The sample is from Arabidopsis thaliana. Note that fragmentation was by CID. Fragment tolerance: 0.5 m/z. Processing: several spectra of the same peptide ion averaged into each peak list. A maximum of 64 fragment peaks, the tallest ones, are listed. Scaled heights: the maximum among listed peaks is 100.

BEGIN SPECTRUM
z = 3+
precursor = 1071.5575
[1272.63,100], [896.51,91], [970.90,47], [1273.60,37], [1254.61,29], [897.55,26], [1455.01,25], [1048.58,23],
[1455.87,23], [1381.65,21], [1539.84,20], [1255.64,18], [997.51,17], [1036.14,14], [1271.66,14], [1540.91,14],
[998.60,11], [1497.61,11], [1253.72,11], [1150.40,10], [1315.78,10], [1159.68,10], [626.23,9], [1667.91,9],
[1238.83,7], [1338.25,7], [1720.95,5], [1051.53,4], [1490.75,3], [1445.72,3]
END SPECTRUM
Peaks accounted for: 896.51 = y5 | 897.55 = y5 isotope | 970.90 = y15(2+) | 997.51 = y6 | 998.60 = y6 isotope | 1159.68 = b7 | 1254.61 = b8-H2O | 1272.63 = b8 | 1273.60 = b8 isotope | 1315.78 = y9 | 1381.65 = b22(2+) | 1539.84 = b11 | 1540.91 = b11 isotope | 1667.91 = b12
Sequence: [iTRAQ8plex]-LESYFQSIPGIQMVAC[Carbamidomethyl]STPYNAK[iTRAQ8plex] (strong, 90%)
Formula: C130[13C]14H226N34[15N]2O42S2
Monoisotopic mass: 3211.6507 Da
Intensity explained: 70%
Cleavages seen: 8 of 22